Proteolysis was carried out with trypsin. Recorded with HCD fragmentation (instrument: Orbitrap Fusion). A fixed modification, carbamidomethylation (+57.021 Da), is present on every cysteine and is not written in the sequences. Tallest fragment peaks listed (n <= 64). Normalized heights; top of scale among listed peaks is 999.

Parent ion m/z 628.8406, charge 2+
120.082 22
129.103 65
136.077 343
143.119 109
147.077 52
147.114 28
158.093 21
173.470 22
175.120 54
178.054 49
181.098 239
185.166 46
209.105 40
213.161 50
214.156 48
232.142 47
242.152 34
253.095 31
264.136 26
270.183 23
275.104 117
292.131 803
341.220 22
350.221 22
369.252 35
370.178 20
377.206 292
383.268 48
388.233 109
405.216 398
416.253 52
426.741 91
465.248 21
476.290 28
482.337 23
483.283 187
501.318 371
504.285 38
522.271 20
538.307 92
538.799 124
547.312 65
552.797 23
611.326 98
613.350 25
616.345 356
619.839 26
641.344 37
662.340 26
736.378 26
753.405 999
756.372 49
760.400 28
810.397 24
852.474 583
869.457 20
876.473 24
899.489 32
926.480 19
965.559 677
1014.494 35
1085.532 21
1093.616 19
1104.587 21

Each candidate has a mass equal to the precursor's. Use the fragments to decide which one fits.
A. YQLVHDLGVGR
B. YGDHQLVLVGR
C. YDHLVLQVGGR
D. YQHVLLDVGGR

A (YQLVHDLGVGR). Matching b and y ions: 20 for A, 5 for B, 6 for C and 11 for D.

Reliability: very strong
Identified fragments: 175.12 (y1 +R); 232.14 (y2 +G); 388.23 (y4 +GV); 501.32 (y5 +L); 616.35 (y6 +D); 753.41 (y7 +H); 377.21 (y7++); 852.47 (y8 +V); 426.74 (y8++); 965.56 (y9 +L); 483.28 (y9++); 1093.62 (y10 +Q); 547.31 (y10++); 292.13 (b2 +YQ); 405.22 (b3 +L); 504.29 (b4 +V); 641.34 (b5 +H); 756.37 (b6 +D); 869.46 (b7 +L); 926.48 (b8 +G); 158.09 (y1-NH3); 736.38 (y7-NH3); 538.31 (y10-H2O++); 538.80 (y10-NH3++); 275.10 (b2-NH3); 370.18 (b6-NH3++); 264.14 (a2); 476.29 (a4); 613.35 (a5); 619.84 (prec-H2O++); 185.17 (internal LV-CO); 213.16 (internal LV); 214.16 (internal QL-CO); 242.15 (internal QL); 253.10 (internal HD); 270.18 (internal LGV); 341.22 (internal QLV); 350.22 (internal LVH); 465.25 (internal LVHD); 136.08 (immonium Y)